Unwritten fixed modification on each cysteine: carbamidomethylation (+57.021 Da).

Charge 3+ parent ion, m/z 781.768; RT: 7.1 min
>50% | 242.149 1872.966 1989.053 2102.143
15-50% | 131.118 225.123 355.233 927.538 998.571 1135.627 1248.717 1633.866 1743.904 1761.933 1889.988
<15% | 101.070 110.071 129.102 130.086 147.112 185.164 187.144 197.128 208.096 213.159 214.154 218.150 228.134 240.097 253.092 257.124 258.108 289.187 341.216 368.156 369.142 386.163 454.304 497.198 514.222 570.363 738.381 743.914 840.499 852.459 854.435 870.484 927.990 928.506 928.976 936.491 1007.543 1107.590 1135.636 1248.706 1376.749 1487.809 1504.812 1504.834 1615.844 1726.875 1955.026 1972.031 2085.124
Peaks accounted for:
- 147.112: y1 +K
- 218.150: y2 +A
- 289.187: y3 +A
- 570.363: y6 +PAL
- 840.499: y8 +NR
- 927.538: y9 +S
- 998.571: y10 +A
- 1135.636: y11 +H
- 1248.717: y12 +L
- 1504.834: y14 +QQ
- 1633.866: y15 +E
- 1761.933: y16 +Q
- 1889.988: y17 +Q
- 1989.053: y18 +V
- 2102.143: y19 +I
- 242.149: b2 +LQ
- 355.233: b3 +I
- 454.304: b4 +V
- 129.102: y1-H2O
- 130.086: y1-NH3
- 1487.809: y14-NH3
- 743.914: y14-H2O 2+
- 1743.904: y16-H2O
- 1872.966: y17-NH3
- 936.491: y17-H2O 2+
- 1972.031: y18-NH3
- 2085.124: y19-NH3
- 225.123: b2-NH3
- 214.154: a2
- 185.164: int(IV-CO)
- 213.159: int(IV)
- 228.134: int(VQ)
- 240.097: int(QE-H2O)
- 257.124: int(QQ)
- 258.108: int(QE)
- 341.216: int(QIV)
- 368.156: int(QQE-H2O)
- 386.163: int(QQE)
- 514.222: int(QQEQ)
- 101.070: immonium Q
- 110.071: immonium H
Plausible peptides:
1) LQIVQQEQQLHASNRPALAAK (very high)
Bonds covered: 15 of 20
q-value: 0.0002
Order not shown by the fragments: L1-Q2, N14-R15, P16-L18

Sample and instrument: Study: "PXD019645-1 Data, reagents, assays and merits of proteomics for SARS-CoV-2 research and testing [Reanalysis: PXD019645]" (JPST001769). Digestion: trypsin. The experiment used Orbitrap Fusion Lumos as its mass spectrometer.